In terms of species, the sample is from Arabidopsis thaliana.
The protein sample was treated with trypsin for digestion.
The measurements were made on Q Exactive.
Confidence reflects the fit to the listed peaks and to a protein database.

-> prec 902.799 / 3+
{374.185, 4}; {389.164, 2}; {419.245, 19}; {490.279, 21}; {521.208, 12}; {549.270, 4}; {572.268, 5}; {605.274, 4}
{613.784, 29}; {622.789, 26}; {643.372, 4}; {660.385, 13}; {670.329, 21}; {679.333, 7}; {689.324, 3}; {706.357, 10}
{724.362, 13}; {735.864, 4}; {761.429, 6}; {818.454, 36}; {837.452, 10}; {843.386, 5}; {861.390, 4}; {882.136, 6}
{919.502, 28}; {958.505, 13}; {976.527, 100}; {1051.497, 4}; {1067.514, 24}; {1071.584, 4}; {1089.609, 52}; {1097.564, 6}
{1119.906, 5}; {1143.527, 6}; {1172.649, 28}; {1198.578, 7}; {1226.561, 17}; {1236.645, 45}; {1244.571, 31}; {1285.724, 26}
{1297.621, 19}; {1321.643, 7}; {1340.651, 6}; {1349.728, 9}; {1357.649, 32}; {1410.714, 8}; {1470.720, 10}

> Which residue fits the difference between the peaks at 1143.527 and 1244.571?
The peaks are 101.044 apart, matching threonine (T) with residue mass 101.048.

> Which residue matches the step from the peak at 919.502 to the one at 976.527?
Subtraction gives 57.025, which matches the residue mass of glycine (G) (57.021).

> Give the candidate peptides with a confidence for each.
EMLM(ox)PKDPNATIIM(ox)LGTGTGIAPFR (0.85); alternatively EM(ox)LMPKDPNATIIM(ox)LGTGTGIAPFR (0.15)
The doubt is over which residue is modified.

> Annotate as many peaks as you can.
976.527 is y10; 1089.609 is y11; 1236.645 is y12; 818.454 is y8; 1357.649 is b12; 1244.571 is b11; 613.784 is b11-18^2; 919.502 is y9; 1172.649 is y12-64; 622.789 is b11^2; 1285.724 is y13-64; 670.329 is b12-18^2; 490.279 is y4; 419.245 is y3; 1226.561 is b11-18; 958.505 is y10-18; 660.385 is y6; 521.208 is b4; 1470.720 is b13; 1349.728 is y13; 679.333 is b12^2; 1143.527 is b10; 761.429 is y7; 572.268 is b10^2; 843.386 is b7-18; 1071.584 is y11-18; 735.864 is b13^2; 861.390 is b7

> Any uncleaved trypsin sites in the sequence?
It contains 1, located after K6.

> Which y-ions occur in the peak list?
y3, y4, y6, y7, y8, y9, y10, y11, y12 and y13.

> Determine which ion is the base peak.
Peak at m/z 976.527, assigned y10: the last 10 residues (GTGTGIAPFR), charge 1+.